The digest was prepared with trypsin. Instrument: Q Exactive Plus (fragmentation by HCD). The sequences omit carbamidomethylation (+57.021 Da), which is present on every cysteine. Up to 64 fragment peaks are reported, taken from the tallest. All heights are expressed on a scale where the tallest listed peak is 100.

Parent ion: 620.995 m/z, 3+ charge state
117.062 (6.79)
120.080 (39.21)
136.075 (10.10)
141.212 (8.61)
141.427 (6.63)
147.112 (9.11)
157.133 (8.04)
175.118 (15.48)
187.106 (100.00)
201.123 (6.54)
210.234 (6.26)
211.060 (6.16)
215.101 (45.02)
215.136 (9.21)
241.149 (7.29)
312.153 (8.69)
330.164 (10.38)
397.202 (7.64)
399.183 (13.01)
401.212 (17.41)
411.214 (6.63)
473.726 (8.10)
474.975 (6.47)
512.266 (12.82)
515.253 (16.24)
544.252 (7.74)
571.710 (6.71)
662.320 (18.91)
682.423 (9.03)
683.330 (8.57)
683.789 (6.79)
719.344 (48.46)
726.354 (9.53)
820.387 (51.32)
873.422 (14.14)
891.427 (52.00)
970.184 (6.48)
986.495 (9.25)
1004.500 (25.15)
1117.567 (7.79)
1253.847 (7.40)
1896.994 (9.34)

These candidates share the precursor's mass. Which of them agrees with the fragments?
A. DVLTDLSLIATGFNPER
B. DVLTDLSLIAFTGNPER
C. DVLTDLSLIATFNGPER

Option A. Ion types: b and y; matched: 10 for A, 8 for B and 8 for C.

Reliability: firm, 99%
Marked peaks:
175.118 y1+
401.212 y3+
515.253 y4+
662.320 y5+
719.344 y6+
820.387 y7+
891.427 y8+
1004.500 y9+
215.101 b2+
544.252 b5+
873.422 y8-H2O+
986.495 y9-H2O+
726.354 b7-H2O+
187.106 a2+
201.123 int LS
215.136 int LT
312.153 int LTD-H2O
330.164 int LTD
120.080 immonium F